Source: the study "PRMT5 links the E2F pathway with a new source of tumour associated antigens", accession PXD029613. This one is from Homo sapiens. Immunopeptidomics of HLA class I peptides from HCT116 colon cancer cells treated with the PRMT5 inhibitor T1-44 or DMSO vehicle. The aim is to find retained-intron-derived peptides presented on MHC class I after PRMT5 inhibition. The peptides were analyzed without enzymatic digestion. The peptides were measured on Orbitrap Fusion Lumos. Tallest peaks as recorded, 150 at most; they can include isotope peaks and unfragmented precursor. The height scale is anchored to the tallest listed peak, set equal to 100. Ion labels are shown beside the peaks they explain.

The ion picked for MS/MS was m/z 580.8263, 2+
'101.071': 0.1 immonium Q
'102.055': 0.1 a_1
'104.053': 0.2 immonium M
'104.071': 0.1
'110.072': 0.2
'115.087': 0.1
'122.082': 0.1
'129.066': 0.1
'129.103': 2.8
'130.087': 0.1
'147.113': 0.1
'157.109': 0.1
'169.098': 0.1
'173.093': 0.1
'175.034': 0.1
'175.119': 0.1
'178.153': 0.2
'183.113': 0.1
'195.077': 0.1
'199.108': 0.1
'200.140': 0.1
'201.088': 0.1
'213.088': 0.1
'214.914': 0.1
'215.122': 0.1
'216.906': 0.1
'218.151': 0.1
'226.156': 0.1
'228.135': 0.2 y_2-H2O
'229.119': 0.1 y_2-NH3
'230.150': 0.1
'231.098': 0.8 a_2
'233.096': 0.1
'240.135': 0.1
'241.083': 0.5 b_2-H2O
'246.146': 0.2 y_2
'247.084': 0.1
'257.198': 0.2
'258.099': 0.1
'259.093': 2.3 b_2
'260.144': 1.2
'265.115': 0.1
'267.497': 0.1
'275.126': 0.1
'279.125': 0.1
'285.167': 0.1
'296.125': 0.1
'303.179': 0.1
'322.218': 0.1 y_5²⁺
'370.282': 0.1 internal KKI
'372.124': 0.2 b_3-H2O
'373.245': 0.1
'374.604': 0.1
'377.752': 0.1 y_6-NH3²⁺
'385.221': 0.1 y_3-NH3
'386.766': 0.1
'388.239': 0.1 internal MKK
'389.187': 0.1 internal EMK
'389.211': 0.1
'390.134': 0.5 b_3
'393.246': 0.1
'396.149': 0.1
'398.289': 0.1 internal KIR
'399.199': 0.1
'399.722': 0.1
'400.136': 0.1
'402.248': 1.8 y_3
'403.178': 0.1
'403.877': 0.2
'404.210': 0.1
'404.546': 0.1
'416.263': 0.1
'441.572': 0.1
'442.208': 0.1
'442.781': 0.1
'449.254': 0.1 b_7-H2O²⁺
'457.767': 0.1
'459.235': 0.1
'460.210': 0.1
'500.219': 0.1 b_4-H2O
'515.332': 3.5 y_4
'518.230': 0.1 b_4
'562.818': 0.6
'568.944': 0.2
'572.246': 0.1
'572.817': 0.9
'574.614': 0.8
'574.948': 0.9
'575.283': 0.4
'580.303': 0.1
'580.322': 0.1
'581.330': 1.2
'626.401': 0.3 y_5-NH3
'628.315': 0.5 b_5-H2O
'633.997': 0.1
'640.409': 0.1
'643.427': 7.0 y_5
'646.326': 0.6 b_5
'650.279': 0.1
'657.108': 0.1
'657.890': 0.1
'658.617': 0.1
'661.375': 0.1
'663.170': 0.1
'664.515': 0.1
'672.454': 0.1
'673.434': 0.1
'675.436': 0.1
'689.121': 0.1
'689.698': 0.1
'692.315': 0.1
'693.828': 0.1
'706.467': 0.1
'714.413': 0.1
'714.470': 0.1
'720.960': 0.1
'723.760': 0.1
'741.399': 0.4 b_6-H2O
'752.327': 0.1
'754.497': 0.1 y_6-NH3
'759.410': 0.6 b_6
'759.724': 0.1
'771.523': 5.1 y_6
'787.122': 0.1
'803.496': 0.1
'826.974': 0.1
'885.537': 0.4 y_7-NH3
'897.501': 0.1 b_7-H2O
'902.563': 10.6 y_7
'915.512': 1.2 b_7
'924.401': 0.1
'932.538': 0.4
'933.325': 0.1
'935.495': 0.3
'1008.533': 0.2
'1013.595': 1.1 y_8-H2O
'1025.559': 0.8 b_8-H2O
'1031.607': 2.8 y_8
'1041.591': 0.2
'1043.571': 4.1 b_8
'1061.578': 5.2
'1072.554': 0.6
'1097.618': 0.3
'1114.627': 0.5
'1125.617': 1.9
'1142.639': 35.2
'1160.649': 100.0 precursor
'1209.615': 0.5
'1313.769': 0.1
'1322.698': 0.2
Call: EEMKKIRQV
Confidence in the match: confident
PTMs: none | Formula: C49H89N15O15S | Theoretical neutral mass: 1159.6383 Da | Bonds covered: 8 of 8 | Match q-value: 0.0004 | Organism: Homo sapiens | Observed mass: 1159.638 Da